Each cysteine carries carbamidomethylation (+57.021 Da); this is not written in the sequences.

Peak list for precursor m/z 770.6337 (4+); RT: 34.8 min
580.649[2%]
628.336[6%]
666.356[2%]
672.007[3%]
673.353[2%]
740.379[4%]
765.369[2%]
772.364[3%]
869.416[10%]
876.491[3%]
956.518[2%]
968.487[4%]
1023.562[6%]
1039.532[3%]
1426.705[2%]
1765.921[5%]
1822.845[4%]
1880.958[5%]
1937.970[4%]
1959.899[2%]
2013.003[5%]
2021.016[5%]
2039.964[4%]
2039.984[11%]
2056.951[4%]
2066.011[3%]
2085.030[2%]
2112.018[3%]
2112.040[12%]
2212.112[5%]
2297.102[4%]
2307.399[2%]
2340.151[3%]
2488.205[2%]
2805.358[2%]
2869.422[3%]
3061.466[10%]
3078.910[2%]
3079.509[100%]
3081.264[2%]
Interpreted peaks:
m/z 740.379: y6
m/z 869.416: y7 +E
m/z 968.487: y8 +V
m/z 1039.532: y9 +A
m/z 1822.845: y15
m/z 1959.899: y16 +H
m/z 2056.951: y17 +P
m/z 2869.422: y24
m/z 666.356: b6
m/z 876.491: b8 +PL
m/z 1023.562: b9 +F
m/z 1880.958: b16
m/z 2112.018: b18 +CA
m/z 2340.151: b20 +VE
m/z 2805.358: b24
m/z 1426.705: y24-NH3(2+)
m/z 3079.509: prec
Top hit: [-18.0106]-EVLADRPLFPHVLCHNCAVEFNFGQK (prob. 35%)

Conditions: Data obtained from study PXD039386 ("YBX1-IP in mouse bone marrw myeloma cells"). The sample under study is from Mus musculus. Conditions of this sample: material: bone marrow myeloma cells; treatment: immunoprecipitation with anti-YBX1 antibody; extract: YBX1 immunoprecipitate, in-gel trypsin digest. Cleavage enzyme: trypsin. Instrument and fragmentation method: Q Exactive HF, CID.